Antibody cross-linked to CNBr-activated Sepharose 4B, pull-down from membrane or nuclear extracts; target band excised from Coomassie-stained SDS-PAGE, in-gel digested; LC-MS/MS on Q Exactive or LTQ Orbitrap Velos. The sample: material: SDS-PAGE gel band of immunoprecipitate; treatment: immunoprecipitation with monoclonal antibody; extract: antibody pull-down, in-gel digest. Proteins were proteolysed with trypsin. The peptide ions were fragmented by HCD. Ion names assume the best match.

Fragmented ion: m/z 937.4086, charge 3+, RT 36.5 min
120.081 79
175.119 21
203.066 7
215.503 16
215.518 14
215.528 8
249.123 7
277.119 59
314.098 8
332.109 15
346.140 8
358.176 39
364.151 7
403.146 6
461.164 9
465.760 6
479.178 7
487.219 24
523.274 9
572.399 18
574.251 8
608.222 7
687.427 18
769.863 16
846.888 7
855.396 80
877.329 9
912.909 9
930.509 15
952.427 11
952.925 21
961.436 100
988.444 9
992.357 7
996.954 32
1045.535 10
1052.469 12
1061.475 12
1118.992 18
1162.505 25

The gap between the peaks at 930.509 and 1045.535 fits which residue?
A difference of 115.026 is observed; it matches aspartate (D), residue mass 115.027.

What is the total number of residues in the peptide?
24 residues.

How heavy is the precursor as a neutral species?
Using (m/z − 1.00728) × 3, the mass is 2809.204 Da.

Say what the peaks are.
175.12: y1, 572.40: y4, 687.43: y5, 930.51: y7, 465.76: y7(2+), 1045.54: y8, 523.27: y8(2+), 769.86: y12(2+), 855.40: y14(2+), 912.91: y15(2+), 961.44: y16(2+), 996.95: y17(2+), 1061.48: y18(2+), 1118.99: y19(2+), 1162.51: y20(2+), 358.18: b3, 487.22: b4, 574.25: b5, 846.89: y14-17(2+), 952.43: y16-18(2+), 952.93: y16-17(2+), 988.44: y17-17(2+), 1052.47: y18-18(2+), 203.07: internal-SD, 249.12: internal-FE-28, 277.12: internal-FE, 314.10: internal-ESD-18, 332.11: internal-ESD, 346.14: internal-FES-18, 364.15: internal-FES, 403.15: internal-SDEA, 479.18: internal-FESD, 120.08: imm F

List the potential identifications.
[Gln->pyro-Glu]-QVFESDEAPDGNSYQDDQDDLKRR - 0.99

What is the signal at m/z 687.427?
The peak at m/z 687.427 is y5: the last 5 residues (DLKRR), charge 1+.

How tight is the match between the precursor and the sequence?
Against the calculated m/z of 937.4094, the error is -0.8 ppm.